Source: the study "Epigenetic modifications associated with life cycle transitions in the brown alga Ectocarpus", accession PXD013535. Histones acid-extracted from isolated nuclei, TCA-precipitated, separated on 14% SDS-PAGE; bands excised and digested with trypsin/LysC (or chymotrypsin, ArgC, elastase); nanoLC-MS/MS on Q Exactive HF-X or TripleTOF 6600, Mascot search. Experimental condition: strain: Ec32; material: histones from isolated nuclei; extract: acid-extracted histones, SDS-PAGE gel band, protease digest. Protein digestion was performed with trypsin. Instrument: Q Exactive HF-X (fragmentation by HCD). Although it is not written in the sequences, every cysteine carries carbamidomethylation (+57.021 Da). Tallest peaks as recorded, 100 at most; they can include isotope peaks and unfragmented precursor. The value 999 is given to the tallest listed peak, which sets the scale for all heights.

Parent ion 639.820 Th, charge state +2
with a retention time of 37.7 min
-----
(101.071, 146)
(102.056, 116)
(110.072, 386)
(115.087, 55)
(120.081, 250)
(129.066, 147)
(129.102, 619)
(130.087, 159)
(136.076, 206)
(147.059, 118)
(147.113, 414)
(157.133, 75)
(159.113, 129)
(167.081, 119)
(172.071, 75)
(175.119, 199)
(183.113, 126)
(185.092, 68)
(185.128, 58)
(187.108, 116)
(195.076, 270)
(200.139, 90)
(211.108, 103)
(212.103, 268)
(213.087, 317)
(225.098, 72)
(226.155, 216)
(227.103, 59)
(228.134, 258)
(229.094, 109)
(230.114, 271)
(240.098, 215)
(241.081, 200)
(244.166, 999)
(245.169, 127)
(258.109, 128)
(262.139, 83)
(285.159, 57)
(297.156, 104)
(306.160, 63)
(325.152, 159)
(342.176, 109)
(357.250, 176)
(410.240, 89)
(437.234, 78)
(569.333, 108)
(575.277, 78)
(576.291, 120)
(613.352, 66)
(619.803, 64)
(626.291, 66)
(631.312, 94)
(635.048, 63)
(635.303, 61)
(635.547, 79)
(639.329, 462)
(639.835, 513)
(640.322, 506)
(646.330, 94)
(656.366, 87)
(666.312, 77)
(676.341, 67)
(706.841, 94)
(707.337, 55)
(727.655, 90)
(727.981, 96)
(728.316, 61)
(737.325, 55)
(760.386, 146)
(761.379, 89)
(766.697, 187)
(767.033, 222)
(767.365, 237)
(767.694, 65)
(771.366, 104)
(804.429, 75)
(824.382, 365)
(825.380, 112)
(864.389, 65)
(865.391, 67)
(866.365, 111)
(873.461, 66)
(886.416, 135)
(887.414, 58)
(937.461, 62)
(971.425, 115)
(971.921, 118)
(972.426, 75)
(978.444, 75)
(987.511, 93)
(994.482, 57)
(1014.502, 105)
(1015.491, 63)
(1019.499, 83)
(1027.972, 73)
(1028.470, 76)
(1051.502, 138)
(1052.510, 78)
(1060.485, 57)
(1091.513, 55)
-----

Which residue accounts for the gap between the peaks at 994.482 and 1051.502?
It works out to 57.020, which fits glycine (G) (residue mass 57.021).

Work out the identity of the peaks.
{"129.102": "y1-H2O", "130.087": "y1-NH3", "147.113": "y1", "200.139": "a2", "211.108": "b2-NH3", "228.134": "b2", "229.094": "int. NGG", "262.139": "y2", "285.159": "b3", "325.152": "b4-NH3", "342.176": "b4", "631.312": "precursor-NH3^2", "666.312": "y6", "760.386": "y8-CH4SO", "767.365": "y7", "824.382": "y8", "825.380": "y8 iso1", "873.461": "y9-CH4SO", "886.416": "b10-H2O", "887.414": "b10-H2O iso1", "937.461": "y9", "987.511": "y11-CH4SO", "994.482": "y10", "1051.502": "y11", "1052.510": "y11 iso1"}

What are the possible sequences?
LNGGLGTSM(ox)GLDK (confident)

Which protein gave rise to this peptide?
Uncharacterized protein (Esi_0430_0005, D8LN90), residues 85 to 97.

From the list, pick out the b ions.
b2, b3 and b4.

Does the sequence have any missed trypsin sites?
No missed sites.

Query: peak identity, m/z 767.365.
m/z 767.365: y7, the last 7 residues (TSMGLDK), charge 1+.